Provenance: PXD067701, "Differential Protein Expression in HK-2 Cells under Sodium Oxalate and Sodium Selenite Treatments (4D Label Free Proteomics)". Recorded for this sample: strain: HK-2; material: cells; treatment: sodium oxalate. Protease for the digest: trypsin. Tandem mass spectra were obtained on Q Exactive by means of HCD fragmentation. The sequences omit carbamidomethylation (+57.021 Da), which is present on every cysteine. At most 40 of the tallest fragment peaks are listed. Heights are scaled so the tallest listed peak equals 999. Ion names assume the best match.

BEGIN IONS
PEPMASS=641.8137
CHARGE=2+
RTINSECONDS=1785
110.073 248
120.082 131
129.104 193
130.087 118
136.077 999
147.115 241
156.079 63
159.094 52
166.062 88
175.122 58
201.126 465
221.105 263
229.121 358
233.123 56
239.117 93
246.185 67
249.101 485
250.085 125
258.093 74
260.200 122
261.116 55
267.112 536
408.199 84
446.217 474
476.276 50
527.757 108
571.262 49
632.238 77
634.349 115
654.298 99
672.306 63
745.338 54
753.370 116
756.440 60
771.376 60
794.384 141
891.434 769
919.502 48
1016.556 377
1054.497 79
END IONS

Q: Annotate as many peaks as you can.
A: y1 147.115, y2 260.200, y4 476.276, y6 634.349, y7 794.384, y8 891.434, y8²⁺ 446.217, y9 1054.497, y9²⁺ 527.757, b2 229.121, y1-H2O 129.104, y1-NH3 130.087, a2 201.126, PC internal 258.093, PCSASE internal 632.238, imm. Y 136.077

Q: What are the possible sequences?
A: DLYPCSASELK
How sure: almost certain
Lower-ranked matches: nothing close

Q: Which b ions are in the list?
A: b2.